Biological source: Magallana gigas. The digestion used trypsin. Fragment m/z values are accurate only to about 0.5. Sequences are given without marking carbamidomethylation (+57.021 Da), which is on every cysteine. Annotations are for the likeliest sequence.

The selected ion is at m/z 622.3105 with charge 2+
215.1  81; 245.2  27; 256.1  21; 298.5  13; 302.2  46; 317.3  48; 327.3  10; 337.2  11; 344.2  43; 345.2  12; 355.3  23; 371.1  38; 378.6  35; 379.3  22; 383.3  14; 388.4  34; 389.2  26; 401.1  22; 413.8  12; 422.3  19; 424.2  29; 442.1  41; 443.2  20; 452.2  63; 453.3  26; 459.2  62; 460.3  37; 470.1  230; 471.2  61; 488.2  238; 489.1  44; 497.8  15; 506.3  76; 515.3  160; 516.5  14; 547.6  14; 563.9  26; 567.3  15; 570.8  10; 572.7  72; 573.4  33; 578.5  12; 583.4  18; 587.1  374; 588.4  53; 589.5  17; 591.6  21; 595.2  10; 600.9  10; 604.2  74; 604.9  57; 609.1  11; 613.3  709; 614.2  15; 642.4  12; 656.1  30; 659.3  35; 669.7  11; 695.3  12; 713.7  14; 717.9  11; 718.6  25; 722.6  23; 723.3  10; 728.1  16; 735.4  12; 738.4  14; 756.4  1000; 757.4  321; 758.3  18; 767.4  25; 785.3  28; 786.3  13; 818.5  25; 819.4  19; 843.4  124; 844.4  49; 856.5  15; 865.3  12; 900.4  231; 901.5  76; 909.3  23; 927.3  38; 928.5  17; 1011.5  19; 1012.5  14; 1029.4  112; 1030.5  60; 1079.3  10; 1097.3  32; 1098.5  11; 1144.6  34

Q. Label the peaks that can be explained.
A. 317.3: y3 | 388.4: y4 | 459.2: y5 | 659.3: y7 | 756.4: y8 | 843.4: y9 | 900.4: y10 | 1029.4: y11 | 515.3: y11 2+ | 1144.6: y12 | 572.7: y12 2+ | 215.1: b2 | 344.2: b3 | 401.1: b4 | 488.2: b5 | 785.3: b8 | 927.3: b10 | 1097.3: b12 | 371.1: y4-NH3 | 470.1: b5-H2O | 767.4: b8-H2O | 909.3: b10-H2O | 613.3: precursor-H2O 2+ | 489.1: b5 M+1 | 757.4: y8 M+1 | 786.3: b8 M+1 | 844.4: y9 M+1 | 901.5: y10 M+1 | 928.5: b10 M+1 | 1030.5: y11 M+1 | 1098.5: b12 M+1

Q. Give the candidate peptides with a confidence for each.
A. VDEGSPAEAAGLK 0.99

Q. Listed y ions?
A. y3, y4, y5, y7, y8, y9, y10, y11 and y12.

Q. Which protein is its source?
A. PDZ domain-containing protein (A0A8W8MQE5), residues 38 to 50; it is shared, with other genes numbering 1.